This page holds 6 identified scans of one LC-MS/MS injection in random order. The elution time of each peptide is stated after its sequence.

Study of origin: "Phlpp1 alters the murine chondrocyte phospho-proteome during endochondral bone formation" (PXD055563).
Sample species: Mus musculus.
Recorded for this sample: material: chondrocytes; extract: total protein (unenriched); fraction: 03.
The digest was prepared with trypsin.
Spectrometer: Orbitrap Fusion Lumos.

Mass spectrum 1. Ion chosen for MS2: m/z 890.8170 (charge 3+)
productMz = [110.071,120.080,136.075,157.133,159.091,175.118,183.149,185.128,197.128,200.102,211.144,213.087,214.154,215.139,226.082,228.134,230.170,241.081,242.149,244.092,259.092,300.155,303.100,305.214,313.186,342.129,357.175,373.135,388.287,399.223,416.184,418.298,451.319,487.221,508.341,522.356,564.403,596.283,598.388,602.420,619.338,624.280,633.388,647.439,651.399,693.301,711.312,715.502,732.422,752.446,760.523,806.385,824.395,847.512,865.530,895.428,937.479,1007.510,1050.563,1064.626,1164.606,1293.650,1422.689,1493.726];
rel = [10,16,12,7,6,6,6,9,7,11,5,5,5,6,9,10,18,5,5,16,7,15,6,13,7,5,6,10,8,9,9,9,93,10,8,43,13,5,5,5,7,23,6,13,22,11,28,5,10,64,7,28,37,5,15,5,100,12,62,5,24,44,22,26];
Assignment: (ac)-MELAHSLLLNEEALAQITEAK(tmtpro) (0.99)
Fragment matches: {"b8": 937.48, "y1": 451.32, "y4": 752.45, "b9": 1050.56, "b11": 1293.65, "y2": 522.36, "b7": 824.40, "b7-H2O": 806.39, "b6": 711.31, "b13": 1493.73, "b10": 1164.61, "b5": 624.28, "b12": 1422.69, "y3": 651.40, "internal NE": 244.09, "y5": 865.53, "cleaved tag": 305.21, "internal AQ": 200.10, "b6-H2O": 693.30, "internal LN": 228.13, "b4": 487.22, "Imm-H": 110.07, "internal NEE": 373.14, "b3": 416.18, "internal LA": 185.13, "internal NE-H2O": 226.08, "internal EE": 259.09, "internal IT-H2O": 197.13, "internal LA-CO": 157.13, "internal LAQ": 313.19, "b2": 303.10, "internal IT": 215.14, "internal LNE": 357.18, "y3-H2O": 633.39, "a5": 596.28, "internal EE-H2O": 241.08, "y7": 1064.63, "internal QI": 242.15, "internal QI-CO": 214.15, "y5-H2O": 847.51}
Retention time: 130.7 min

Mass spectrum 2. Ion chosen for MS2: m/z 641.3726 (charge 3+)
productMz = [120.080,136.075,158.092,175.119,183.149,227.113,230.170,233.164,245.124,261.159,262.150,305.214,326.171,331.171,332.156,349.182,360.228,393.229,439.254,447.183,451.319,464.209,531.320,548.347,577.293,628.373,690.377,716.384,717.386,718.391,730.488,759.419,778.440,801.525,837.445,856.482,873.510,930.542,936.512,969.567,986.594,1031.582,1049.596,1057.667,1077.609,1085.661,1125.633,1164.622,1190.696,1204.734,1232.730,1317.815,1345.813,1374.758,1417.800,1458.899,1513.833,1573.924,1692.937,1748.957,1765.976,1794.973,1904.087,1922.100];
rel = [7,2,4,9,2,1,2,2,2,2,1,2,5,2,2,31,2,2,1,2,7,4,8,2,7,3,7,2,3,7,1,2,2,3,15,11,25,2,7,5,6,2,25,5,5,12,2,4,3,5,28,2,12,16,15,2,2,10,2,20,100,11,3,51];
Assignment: (tmtpro)-SRPLDLVFIIDSSR (0.99)
Fragment matches: {"parent": 1922.10, "y3": 349.18, "b8": 1232.73, "y9": 1049.60, "b5": 873.51, "y12": 1374.76, "y7": 837.45, "b7": 1085.66, "b9": 1345.81, "b5-NH3": 856.48, "b11": 1573.92, "y1": 175.12, "b2-NH3": 531.32, "Imm-F": 120.08, "y5": 577.29, "y8": 936.51, "y6": 690.38, "b6": 986.59, "internal PLD": 326.17, "a8": 1204.73, "a7": 1057.67, "b6-NH3": 969.57, "y10": 1164.62, "y4": 464.21, "y1-NH3": 158.09, "b3-NH3": 628.37, "a9": 1317.82, "y2-NH3": 245.12, "b2": 548.35, "y3-NH3": 332.16, "internal FI-CO": 233.16, "cleaved tag": 305.21, "y3-H2O": 331.17, "b10": 1458.90, "internal FI": 261.16, "y4-NH3": 447.18, "y13-NH3": 1513.83, "internal LVF": 360.23, "y9-H2O": 1031.58, "internal PLDL": 439.25, "y2": 262.15}
Retention time: 107.4 min

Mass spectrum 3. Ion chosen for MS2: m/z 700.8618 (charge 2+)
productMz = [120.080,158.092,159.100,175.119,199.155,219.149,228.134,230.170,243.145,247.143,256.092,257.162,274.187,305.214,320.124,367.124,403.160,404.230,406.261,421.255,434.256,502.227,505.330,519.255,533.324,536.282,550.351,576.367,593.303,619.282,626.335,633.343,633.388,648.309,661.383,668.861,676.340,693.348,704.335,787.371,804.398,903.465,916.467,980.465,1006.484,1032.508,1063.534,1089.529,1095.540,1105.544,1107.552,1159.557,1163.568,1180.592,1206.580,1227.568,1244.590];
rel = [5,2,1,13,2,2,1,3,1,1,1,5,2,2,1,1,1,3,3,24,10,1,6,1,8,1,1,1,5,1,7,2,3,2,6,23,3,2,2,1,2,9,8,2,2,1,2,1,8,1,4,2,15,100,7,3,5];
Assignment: (tmtpro)-EVQM(ox)GDFVR (0.99)
Fragment matches: {"y3": 421.26, "parent-CH4SO 2+": 668.86, "y1": 175.12, "b1": 434.26, "y8-CH4SO": 903.47, "b2": 533.32, "b6-CH4SO": 916.47, "b3": 661.38, "a2": 505.33, "y2-NH3": 257.16, "y5": 593.30, "Imm-F": 120.08, "y3-NH3": 404.23, "a3": 633.39, "a1": 406.26, "y6-CH4SO": 676.34, "b7-CH4SO": 1063.53, "y1-NH3": 158.09, "b6": 980.47, "y7-CH4SO": 804.40, "y2": 274.19, "cleaved tag": 305.21, "y4-NH3": 519.26, "y4": 536.28, "internal GDF": 320.12}
Retention time: 54.4 min

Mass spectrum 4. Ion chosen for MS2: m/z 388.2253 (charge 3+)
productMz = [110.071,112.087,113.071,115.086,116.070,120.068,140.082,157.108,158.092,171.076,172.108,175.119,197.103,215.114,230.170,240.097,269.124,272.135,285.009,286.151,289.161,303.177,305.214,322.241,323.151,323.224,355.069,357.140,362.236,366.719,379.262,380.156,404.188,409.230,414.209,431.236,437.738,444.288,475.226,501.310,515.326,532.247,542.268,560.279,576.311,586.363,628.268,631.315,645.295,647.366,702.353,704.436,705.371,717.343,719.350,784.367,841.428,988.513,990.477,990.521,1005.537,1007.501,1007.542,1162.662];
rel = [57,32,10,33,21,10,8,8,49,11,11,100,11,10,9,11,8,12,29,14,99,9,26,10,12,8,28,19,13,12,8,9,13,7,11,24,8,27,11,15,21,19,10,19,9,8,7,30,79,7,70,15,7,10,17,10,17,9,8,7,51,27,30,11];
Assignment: (tmtpro)-RAAEQQR (0.99)
Fragment matches: {"y1": 175.12, "y6": 702.35, "y1-NH3": 158.09, "Imm-R-NH3": 112.09, "y5": 631.32, "cleaved tag": 305.21, "y3": 431.24, "b2-NH3": 515.33, "y4": 560.28, "y2-NH3": 286.15, "b4 2+": 366.72, "y3-NH3": 414.21, "parent": 1162.66, "y4-H2O": 542.27, "y2": 303.18, "b3-NH3": 586.36, "y1-H2O": 157.11}
Retention time: 10.8 min

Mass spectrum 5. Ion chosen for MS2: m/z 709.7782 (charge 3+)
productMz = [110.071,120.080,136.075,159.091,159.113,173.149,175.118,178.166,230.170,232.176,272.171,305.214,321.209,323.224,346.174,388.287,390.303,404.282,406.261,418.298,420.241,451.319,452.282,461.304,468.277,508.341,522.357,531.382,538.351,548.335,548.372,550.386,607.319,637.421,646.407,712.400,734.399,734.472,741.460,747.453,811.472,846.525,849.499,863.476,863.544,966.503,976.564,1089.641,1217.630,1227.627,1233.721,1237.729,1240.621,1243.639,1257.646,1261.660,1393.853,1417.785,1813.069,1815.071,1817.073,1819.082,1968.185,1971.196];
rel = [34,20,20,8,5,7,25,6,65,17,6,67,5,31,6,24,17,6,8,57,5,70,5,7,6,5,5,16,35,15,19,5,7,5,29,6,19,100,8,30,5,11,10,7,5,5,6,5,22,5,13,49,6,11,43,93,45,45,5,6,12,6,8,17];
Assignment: (tmtpro)-LIDTVK(tmtpro)DPVSK(tmtpro) (0.99)
Fragment matches: {"y4": 734.47, "y1": 451.32, "cleaved tag": 305.21, "b1": 418.30, "b7": 1393.85, "y2": 538.35, "b4": 747.45, "b3": 646.41, "a1": 390.30, "b2": 531.38, "b5": 846.53, "y5": 849.50, "y8 2+": 741.46, "y3": 637.42}
Retention time: 82.6 min

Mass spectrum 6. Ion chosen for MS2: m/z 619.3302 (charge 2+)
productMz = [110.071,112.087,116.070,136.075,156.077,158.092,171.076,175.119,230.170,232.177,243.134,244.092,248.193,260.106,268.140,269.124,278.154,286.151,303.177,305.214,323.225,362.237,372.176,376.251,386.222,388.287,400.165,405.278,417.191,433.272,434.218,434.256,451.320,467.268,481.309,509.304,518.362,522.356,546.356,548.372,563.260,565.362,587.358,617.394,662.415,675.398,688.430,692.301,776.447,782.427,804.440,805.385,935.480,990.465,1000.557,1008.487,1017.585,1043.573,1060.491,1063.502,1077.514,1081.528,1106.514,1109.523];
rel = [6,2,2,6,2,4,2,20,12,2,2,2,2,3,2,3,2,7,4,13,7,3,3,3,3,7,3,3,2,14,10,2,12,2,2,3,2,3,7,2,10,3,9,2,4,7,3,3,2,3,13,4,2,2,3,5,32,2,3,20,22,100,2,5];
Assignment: (tmtpro)-QIEEMQR (0.99)
Fragment matches: {"y1": 175.12, "b1": 433.27, "cleaved tag": 305.21, "b4": 804.44, "y4": 563.26, "y3": 434.22, "b2": 546.36, "b3": 675.40, "y2-NH3": 286.15, "y6": 805.39, "y1-NH3": 158.09, "y2": 303.18, "internal IEE": 372.18, "a1": 405.28, "y5": 692.30, "y3-NH3": 417.19, "b5": 935.48, "a2": 518.36, "a4": 776.45, "Imm-R-NH3": 112.09}
Retention time: 44.4 min